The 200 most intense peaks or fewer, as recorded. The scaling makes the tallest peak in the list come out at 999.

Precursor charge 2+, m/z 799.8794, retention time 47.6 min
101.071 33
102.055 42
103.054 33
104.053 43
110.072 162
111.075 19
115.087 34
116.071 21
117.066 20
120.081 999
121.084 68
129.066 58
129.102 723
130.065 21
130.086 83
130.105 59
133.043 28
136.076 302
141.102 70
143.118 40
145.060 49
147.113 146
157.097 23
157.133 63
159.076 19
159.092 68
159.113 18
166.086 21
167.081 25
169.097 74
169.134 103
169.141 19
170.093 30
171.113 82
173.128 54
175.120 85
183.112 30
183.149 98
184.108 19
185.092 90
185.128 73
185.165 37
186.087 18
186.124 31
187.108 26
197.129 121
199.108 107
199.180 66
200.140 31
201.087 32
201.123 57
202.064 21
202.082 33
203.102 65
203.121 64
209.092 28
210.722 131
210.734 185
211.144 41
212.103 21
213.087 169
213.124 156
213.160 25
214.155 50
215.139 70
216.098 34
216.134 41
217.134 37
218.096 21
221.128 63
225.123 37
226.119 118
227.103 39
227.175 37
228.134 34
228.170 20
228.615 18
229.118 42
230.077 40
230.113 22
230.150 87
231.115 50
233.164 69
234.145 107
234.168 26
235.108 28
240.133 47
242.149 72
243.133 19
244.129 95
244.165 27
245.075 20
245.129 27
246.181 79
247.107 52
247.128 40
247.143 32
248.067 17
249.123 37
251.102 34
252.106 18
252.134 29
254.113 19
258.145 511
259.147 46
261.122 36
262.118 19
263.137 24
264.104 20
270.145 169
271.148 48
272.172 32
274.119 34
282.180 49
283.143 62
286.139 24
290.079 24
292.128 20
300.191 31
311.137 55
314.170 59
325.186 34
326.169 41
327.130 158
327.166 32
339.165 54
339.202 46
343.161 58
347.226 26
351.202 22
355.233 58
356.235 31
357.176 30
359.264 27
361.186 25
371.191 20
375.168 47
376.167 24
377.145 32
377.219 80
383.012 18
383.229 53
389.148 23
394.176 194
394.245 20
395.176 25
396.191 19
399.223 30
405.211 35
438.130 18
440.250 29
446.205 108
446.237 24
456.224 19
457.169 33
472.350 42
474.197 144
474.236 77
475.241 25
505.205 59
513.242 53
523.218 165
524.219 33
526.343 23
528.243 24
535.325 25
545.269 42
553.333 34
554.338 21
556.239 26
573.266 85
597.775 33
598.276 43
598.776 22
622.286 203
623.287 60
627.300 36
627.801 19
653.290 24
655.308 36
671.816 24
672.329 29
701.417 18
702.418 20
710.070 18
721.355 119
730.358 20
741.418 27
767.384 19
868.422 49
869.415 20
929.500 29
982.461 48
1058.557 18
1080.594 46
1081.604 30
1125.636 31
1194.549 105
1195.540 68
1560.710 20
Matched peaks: 147.113 y1 +K; 234.145 y2 +S; 394.176 y3 +C(cam); 523.218 y4 +E; 622.286 y5 +V; 721.355 y6 +V; 868.422 y7 +F; 982.461 y8 +N; 1194.549 y10 +PD; 597.775 y10++; 145.060 b2 +SG; 258.145 b3 +L; 405.211 b4 +F; 129.102 y1-H2O; 130.086 y1-NH3; 216.134 y2-H2O; 376.167 y3-H2O; 377.145 y3-NH3; 505.205 y4-H2O; 240.133 b3-H2O; 117.066 a2; 230.150 a3; 377.219 a4; 327.130 int. PDN; 361.186 int. NFV; 389.148 int. VEC(cam); 474.197 int. FPDN; 573.266 int. PDNFV; 102.055 immonium E; 120.081 immonium F; 133.043 immonium C(cam); 121.084 immonium F 13C; 130.105 y1-H2O 13C; 259.147 b3 13C; 395.176 y3 13C; 524.219 y4 13C; 598.276 y10++ 13C; 598.776 y10++ 13C2; 623.287 y5 13C
Peptide candidates: {"SGLFPDNFVVEC(cam)SK": "99%"}
Calculated monoisotopic mass: 1597.7446 Da | Precursor error: -0.2 ppm | Share of listed intensity explained: 40% | Neutral mass: 1597.744 Da | Order taken from the database: S1-G2, P5-D6
Further peaks fit a co-eluting peptide: MDKVYFINDLIVK (2+), giving 246.181 y2; 359.264 y3; 375.168 b3; 472.350 y4; 474.236 b4; 701.417 y6

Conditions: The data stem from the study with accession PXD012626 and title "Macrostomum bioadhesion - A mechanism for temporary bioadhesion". Source species: Macrostomum lignano. Conditions of this sample: strain: DV1. Peptides were generated by digestion with trypsin. Instrument: Q Exactive, HCD.